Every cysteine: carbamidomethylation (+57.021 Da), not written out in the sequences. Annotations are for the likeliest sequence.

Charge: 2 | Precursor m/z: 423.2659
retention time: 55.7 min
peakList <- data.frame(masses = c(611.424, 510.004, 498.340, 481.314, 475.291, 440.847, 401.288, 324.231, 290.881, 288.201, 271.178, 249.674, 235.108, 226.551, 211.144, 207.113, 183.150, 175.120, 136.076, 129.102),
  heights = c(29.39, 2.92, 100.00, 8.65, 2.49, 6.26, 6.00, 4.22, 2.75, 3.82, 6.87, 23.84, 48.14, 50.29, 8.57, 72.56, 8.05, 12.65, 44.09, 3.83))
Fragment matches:
| m/z | ion |
|---|---|
| 175.120 | y1 |
| 288.201 | y2 |
| 401.288 | y3 |
| 498.340 | y4 |
| 249.674 | y4^2 |
| 611.424 | y5 |
| 235.108 | b2 |
| 271.178 | y2-NH3 |
| 481.314 | y4-NH3 |
| 207.113 | a2 |
| 183.150 | LP-CO internal |
| 211.144 | LP internal |
| 324.231 | LPI internal |
| 136.076 | imm. Y |
Best candidate: AYLPIIR [near certain]
PTMs: none; Molecular formula: C41H68N10O9; Calculated mass: 844.5171 Da; Matched intensity: 85%; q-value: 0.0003

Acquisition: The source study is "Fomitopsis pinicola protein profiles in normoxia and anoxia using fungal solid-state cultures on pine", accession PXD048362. The sample derives from Fomitopsis pinicola. Proteins run briefly into SDS-PAGE, excised as a single band, trypsin digested; peptides analysed by LC-MS/MS on an Orbitrap (Q-Exactive HF / Exploris 480). For digestion, trypsin was used. Mass spectrometer used: Orbitrap Exploris 480.